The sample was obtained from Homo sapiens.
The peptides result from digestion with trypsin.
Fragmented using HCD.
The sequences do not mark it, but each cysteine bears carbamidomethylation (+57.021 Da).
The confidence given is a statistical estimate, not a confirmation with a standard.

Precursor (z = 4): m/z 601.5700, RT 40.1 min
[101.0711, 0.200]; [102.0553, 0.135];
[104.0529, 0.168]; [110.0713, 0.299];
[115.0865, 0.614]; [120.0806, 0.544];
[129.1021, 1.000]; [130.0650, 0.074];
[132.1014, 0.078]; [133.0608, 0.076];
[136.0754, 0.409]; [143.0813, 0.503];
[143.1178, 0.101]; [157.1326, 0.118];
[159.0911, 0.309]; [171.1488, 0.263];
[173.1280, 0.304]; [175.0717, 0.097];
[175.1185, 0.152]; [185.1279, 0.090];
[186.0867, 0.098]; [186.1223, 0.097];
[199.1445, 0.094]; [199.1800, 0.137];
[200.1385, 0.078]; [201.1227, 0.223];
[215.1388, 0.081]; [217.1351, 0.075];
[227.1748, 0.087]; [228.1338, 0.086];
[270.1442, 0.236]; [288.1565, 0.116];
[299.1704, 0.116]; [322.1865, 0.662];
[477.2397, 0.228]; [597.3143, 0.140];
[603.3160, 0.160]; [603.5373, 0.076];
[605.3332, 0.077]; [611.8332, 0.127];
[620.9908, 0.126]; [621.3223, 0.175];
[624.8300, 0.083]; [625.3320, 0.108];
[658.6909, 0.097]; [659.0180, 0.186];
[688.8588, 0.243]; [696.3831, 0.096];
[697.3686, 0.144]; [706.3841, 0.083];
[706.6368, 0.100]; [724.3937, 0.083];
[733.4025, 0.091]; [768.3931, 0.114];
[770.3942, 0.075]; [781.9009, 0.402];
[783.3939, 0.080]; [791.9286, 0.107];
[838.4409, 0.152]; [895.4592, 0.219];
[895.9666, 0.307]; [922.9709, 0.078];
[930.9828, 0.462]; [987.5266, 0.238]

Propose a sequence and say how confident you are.
AASSLLANLWQYNKLHRDFR, probability 0.99

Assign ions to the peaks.
175.1185 [y1] | 322.1865 [y2] | 624.8300 [y9²⁺] | 688.8588 [y10²⁺] | 781.9009 [y11²⁺] | 838.4409 [y12²⁺] | 895.4592 [y13²⁺] | 597.3143 [y13³⁺] | 930.9828 [y14²⁺] | 620.9908 [y14³⁺] | 987.5266 [y15²⁺] | 658.6909 [y15³⁺] | 696.3831 [y16³⁺] | 143.0813 [b2] | 288.1565 [y4-H2O²⁺] | 115.0865 [a2] | 157.1326 [internal LA-CO] | 173.1280 [internal SL-CO] | 175.0717 [internal SS] | 185.1279 [internal LA] | 186.0867 [internal AN] | 199.1800 [internal LL-CO] | 200.1385 [internal NL-CO] | 201.1227 [internal SL] | 227.1748 [internal LL] | 228.1338 [internal NL] | 299.1704 [internal LAN] | 101.0711 [immonium Q] | 110.0713 [immonium H] | 120.0806 [immonium F] | 136.0754 [immonium Y] | 159.0911 [immonium W] | 621.3223 [y14³⁺+i] | 625.3320 [y9²⁺+i] | 895.9666 [y13²⁺+i]

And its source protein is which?
Plakophilin-3 (PKP3, Q9Y446), residues 766 to 785.